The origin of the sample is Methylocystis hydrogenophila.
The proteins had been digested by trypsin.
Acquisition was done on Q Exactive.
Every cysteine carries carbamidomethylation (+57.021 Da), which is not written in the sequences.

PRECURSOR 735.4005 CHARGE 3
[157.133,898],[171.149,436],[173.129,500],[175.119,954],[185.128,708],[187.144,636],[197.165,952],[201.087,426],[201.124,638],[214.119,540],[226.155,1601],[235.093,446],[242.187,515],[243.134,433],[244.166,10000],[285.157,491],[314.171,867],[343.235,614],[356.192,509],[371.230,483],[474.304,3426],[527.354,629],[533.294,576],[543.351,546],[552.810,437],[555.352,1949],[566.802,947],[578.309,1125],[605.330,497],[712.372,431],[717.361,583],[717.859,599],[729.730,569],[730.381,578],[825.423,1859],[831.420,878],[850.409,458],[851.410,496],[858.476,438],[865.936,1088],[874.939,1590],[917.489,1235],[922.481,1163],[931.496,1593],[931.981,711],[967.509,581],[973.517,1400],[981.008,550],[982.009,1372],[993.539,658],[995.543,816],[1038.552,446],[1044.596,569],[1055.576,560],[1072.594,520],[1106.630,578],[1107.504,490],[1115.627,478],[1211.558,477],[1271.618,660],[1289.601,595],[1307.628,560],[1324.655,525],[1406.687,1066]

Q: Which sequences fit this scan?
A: KIEALPEVDHVDSIDSLVPK (prob. 0.99)

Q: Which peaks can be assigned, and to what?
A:
244.17  y2
555.35  b5
825.42  y15 2+
226.16  y2-H2O
931.50  b17 2+
874.94  b16 2+
973.52  y9
982.01  y18 2+
917.49  y17 2+
922.48  b17-H2O 2+
865.94  b16-H2O 2+
566.80  b10 2+
157.13  AL-CO internal
831.42  b15 2+
314.17  IEA internal
995.54  b9
185.13  AL internal
201.12  SI internal
527.35  a5
343.24  y3
717.86  b13 2+ isotope
717.36  b13 2+
729.73  parent-NH3 3+
1307.63  y12-NH3
1055.58  y10-NH3
981.01  b18 2+
543.35  y5
1324.66  y12
1072.59  y10
242.19  b2
173.13  SI-CO internal
605.33  y11 2+
371.23  b3
1038.55  y19 2+
243.13  IE internal
712.37  y13 2+
201.09  EA internal

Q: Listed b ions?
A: b2, b3, b5, b9, b10, b13, b15, b16, b17 and b18.

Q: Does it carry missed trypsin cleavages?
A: Yes, 1: after K1.